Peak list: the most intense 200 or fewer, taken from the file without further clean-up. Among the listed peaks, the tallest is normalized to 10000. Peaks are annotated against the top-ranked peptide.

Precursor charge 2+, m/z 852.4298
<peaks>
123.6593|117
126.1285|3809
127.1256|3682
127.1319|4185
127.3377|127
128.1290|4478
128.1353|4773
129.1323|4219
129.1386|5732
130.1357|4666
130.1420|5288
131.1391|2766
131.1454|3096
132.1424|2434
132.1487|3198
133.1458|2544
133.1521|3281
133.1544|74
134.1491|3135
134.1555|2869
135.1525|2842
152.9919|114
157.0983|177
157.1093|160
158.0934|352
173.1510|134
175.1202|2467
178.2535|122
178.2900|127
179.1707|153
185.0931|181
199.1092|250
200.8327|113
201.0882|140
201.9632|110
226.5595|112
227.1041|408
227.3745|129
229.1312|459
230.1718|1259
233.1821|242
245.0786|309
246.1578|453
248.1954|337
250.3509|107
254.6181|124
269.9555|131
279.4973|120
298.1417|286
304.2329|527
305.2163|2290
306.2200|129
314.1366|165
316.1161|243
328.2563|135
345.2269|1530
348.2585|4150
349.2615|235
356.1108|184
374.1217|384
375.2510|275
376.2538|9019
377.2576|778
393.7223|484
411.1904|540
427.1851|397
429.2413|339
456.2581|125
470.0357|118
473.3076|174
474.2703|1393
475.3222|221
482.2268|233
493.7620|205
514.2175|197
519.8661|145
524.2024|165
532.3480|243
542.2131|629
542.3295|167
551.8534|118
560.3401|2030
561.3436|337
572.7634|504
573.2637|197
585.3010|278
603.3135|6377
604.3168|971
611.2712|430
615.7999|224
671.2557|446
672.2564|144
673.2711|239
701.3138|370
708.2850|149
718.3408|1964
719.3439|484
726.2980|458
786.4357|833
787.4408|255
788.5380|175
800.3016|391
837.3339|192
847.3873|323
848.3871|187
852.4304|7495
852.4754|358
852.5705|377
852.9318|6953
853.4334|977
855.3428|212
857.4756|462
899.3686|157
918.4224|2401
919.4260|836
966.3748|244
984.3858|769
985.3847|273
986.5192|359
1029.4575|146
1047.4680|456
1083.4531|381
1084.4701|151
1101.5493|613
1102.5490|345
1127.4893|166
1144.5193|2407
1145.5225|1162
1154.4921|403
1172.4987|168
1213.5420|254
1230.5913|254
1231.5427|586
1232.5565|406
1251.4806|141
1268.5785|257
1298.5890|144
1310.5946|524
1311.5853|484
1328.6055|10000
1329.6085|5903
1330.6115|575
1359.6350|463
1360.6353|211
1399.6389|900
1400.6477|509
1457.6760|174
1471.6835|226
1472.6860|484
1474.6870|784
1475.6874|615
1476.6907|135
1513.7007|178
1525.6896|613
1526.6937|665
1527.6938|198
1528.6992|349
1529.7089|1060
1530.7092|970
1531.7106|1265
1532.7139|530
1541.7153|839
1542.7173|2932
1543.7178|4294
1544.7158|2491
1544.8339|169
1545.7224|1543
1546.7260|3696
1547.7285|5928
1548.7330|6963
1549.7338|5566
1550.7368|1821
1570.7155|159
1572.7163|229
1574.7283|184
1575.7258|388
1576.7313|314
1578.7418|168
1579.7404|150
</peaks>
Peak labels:
* 175.1202 = y1 +R
* 246.1578 = y2 +A
* 345.2269 = y3 +V
* 474.2703 = y4 +E
* 603.3135 = y5 +E
* 718.3408 = y6 +D
* 847.3873 = y7 +E
* 918.4224 = y8 +A
* 1047.4680 = y9 +E
* 1144.5193 = y10 +P
* 572.7634 = y10(2+)
* 1231.5427 = y11 +S
* 1328.6055 = y12 +P
* 376.2538 = b1 +(+304.21)-A
* 473.3076 = b2 +P
* 560.3401 = b3 +S
* 786.4357 = b5 +PE
* 857.4756 = b6 +A
* 986.5192 = b7 +E
* 1101.5493 = b8 +D
* 1230.5913 = b9 +E
* 1359.6350 = b10 +E
* 157.1093 = y1-H2O
* 158.0934 = y1-NH3
* 229.1312 = y2-NH3
* 456.2581 = y4-H2O
* 585.3010 = y5-H2O
* 701.3138 = y6-NH3
* 1029.4575 = y9-H2O
* 1127.4893 = y10-NH3
* 1213.5420 = y11-H2O
* 1310.5946 = y12-H2O
* 542.3295 = b3-H2O
* 348.2585 = a1
* 532.3480 = a3
* 852.4304 = parent(2+)
* 157.0983 = PS-CO internal
* 185.0931 = PS internal
* 199.1092 = PE-CO internal
* 201.0882 = EA internal
* 227.1041 = PE internal
* 245.0786 = ED internal
* 298.1417 = PEA internal
* 314.1366 = SPE internal
* 316.1161 = AED internal
* 356.1108 = EDE-H2O internal
* 374.1217 = EDE internal
* 411.1904 = PSPE internal
* 427.1851 = PEAE internal
* 482.2268 = PSPEA internal
* 542.2131 = PEAED internal
* 611.2712 = PSPEAE internal
* 671.2557 = PEAEDE internal
* 305.2163 = intact tag
* 126.1285 = reporter ion
* 127.1256 = reporter ion
* 127.1319 = reporter ion
* 128.1290 = reporter ion
* 128.1353 = reporter ion
* 129.1323 = reporter ion
* 129.1386 = reporter ion
* 130.1357 = reporter ion
* 130.1420 = reporter ion
* 131.1391 = reporter ion
* 131.1454 = reporter ion
* 132.1424 = reporter ion
* 132.1487 = reporter ion
* 133.1458 = reporter ion
* 133.1521 = reporter ion
* 133.1544 = reporter ion
* 134.1491 = reporter ion
* 134.1555 = reporter ion
* 135.1525 = reporter ion
* 306.2200 = intact tag M+1
* 349.2615 = a1 M+1
* 377.2576 = b1 M+1
* 561.3436 = b3 M+1
* 573.2637 = y10(2+) M+1
* 604.3168 = y5 M+1
* 672.2564 = PEAEDE internal M+1
* 719.3439 = y6 M+1
* 787.4408 = b5 M+1
* 848.3871 = y7 M+1
* 852.9318 = parent(2+) M+1
* 853.4334 = parent(2+) M+2
* 919.4260 = y8 M+1
* 1102.5490 = b8 M+1
* 1145.5225 = y10 M+1
* 1232.5565 = y11 M+1
* 1329.6085 = y12 M+1
* 1330.6115 = y12 M+2
* 1360.6353 = b10 M+1
Candidates:
1) (+304.21)-APSPEAEDEEVAR | almost certain
Modified residues: a TMTpro tag on the N-terminus | Explained intensity: 72% | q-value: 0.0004 | Protein's organism: Mus musculus | Measured neutral mass: 1702.845 Da

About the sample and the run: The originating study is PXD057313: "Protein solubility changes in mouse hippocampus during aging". The sample is from Mus musculus. The sample: run type: fraction series; material: hippocampus; fraction: 7. enzyme=trypsin. Acquired on Orbitrap Exploris 480 with HCD.